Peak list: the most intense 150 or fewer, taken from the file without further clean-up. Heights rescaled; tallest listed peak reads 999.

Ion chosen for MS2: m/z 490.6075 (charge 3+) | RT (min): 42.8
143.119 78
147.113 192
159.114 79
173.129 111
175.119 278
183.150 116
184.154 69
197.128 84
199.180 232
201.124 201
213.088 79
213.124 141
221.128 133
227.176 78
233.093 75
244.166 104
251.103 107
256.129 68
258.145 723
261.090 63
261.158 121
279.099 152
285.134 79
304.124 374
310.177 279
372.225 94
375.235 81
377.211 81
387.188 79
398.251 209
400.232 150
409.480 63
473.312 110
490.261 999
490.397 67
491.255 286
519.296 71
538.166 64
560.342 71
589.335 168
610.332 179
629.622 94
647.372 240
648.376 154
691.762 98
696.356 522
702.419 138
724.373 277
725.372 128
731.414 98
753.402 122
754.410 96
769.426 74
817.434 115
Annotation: 724.373 [b7], 647.372 [y6], 398.251 [b4], 147.113 [y1], 610.332 [b6], 648.376 [y6 iso1], 725.372 [b7 iso1], 261.158 [y2], 473.312 [y4], 560.342 [y5]
Call: ARGLPDNVSSVLNK
Confidence: very strong, 99%
Mods: none
Calculated monoisotopic mass: 1468.7998 Da
Share of listed intensity explained: 19%
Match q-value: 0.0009
Taxon: Bos taurus
Measured neutral mass: 1468.801 Da
Stretches of unproven order: A1-L4, P5-D6, V11-L12

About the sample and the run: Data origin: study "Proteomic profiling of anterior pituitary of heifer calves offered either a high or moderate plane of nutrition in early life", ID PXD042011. Sample: Bos taurus. The sample: material: anterior pituitary; time: 21 weeks of age. Cleaved with trypsin. MS2 spectra: HCD, acquired on Q Exactive HF.